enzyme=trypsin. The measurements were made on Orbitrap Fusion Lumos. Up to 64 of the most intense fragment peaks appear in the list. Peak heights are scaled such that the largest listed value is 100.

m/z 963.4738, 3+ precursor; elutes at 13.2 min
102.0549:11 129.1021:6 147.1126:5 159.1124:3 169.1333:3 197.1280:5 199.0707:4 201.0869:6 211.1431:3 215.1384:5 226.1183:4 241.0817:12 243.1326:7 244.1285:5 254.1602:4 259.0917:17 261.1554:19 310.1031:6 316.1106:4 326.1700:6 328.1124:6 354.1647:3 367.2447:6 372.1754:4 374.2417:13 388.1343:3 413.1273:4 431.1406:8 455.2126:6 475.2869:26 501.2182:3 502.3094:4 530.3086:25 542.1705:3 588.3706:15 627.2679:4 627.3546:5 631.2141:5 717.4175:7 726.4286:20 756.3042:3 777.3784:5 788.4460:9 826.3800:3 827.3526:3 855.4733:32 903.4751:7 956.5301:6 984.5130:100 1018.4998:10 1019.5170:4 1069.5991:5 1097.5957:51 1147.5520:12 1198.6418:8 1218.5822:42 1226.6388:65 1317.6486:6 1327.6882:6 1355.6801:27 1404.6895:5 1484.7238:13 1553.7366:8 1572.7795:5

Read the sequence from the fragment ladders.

Precursor at m/z 963.4738 and 3+, hence neutral mass 2887.400 Da.

y series, read from the C-terminus, starting from water plus a proton (19.018):
y1 147.1126: +128.0948 = K
y2 261.1554: +114.0428 = N
y3 374.2417: +113.0863 = L/I
y4 475.2869: +101.0452 = T
y5 588.3706: +113.0837 = L/I
y6 717.4175: +129.0469 = E
y7 788.4460: +71.0285 = A
y8 903.4751: +115.0291 = D
y9 1018.4998: +115.0247 = D
y10 1147.5520: +129.0522 = E
y11 1218.5822: +71.0302 = A
y12 1317.6486: +99.0664 = V
y13 1404.6895: +87.0409 = S
Last y -> MH+ (whole peptide): 1483.72 = a gap of unknown composition

We read the b series from the N-terminus, starting from a proton (1.007):
b2 254.1602: +253.1529 = a gap consistent with P + R
b3 367.2447: +113.0845 = L/I
b4 530.3086: +163.0639 = Y
b5 627.3546: +97.0460 = P
b6 726.4286: +99.0740 = V
b7 855.4733: +129.0447 = E
b8 984.5130: +129.0397 = E
b9 1097.5957: +113.0827 = L/I
b10 1226.6388: +129.0431 = E
b11 1355.6801: +129.0413 = E
b12 1484.7238: +129.0437 = E

Together the steps give <gap 253.1529>LYPVEELEEESVAEDDAELTLNK, with each open stretch written as its mass. Any L could be I.

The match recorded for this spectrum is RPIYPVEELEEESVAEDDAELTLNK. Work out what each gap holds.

RP weighs 253.154, for the gap of 253.1529.
Its calculated mass is 2887.397 Da, and the precursor gives 2887.400.

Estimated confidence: 99%
Peak labels: {"984.5130": "b8", "1226.6388": "b10", "1097.5957": "b9", "1218.5822": "y11", "855.4733": "b7", "1355.6801": "b11", "475.2869": "y4", "530.3086": "b4", "726.4286": "b6", "261.1554": "y2", "259.0917": "int EE", "588.3706": "y5", "1484.7238": "b12", "374.2417": "y3", "1147.5520": "y10", "241.0817": "int EE-H2O", "102.0549": "immonium E", "1018.4998": "y9", "788.4460": "y7", "1553.7366": "b13-H2O", "1198.6418": "a10", "431.1406": "int AEDD", "243.1326": "int EL", "717.4175": "y6", "903.4751": "y8", "326.1700": "int PVE", "1317.6486": "y12", "455.2126": "int PVEE", "201.0869": "int AE", "129.1021": "y1-H2O", "367.2447": "b3", "1327.6882": "a11", "1404.6895": "y13", "215.1384": "int LT", "777.3784": "b13-H2O²⁺", "244.1285": "y2-NH3", "1069.5991": "a9", "197.1280": "int PV", "147.1126": "y1", "627.3546": "b5", "372.1754": "int EEL", "316.1106": "int AED", "502.3094": "a4", "254.1602": "b2", "169.1333": "int PV-CO", "388.1343": "int EEE", "354.1647": "int EEL-H2O", "501.2182": "int EELE", "211.1431": "int PI"}